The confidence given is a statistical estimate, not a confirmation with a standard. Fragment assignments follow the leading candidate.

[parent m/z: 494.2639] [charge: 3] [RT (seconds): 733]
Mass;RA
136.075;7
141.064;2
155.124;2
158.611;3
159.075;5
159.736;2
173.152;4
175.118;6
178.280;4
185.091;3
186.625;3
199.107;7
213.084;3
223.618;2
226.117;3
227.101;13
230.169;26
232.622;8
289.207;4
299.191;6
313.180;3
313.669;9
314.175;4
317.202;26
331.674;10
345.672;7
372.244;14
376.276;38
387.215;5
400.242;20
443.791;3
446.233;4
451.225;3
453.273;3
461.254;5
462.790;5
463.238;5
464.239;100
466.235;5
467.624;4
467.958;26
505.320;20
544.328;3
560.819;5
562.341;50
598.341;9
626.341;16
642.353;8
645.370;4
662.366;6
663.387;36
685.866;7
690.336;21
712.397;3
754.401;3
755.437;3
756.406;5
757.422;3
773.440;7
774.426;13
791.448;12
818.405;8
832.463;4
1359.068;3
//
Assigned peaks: 376.28 = y1 +K[+229.1629], 505.32 = y2 +E, 562.34 = y3 +G, 663.39 = y4 +T, 791.45 = y5 +Q, 317.20 = b1 +[+229.1629]-S, 464.24 = b2 +M[+15.9949], 690.34 = b4 +PE, 544.33 = y3-H2O, 773.44 = y5-H2O, 774.43 = y5-NH3, 400.24 = b2-CH4SO, 289.21 = a1, 159.08 = internal TG, 199.11 = internal PE-CO, 227.10 = internal PE, 230.17 = whole tag
Rank 1: [+229.1629]-SM[+15.9949]PEQTGEK[+229.1629]
Confidence: confident
Modifications: a TMT 6/10/11-plex tag on the N-terminus, oxidation on M2 and a TMT 6/10/11-plex tag on K9 | Molecular formula: C56[13C]8H107N13[15N]2O22S | Precursor error: +3.6 ppm | Intensity explained: 61% | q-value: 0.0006 | Stretches of unproven order: P3-E4

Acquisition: The study's record names Homo sapiens and Rattus norvegicus. Proteins were proteolysed with Arg-C. MS2 spectra: HCD, acquired on Orbitrap Fusion Lumos.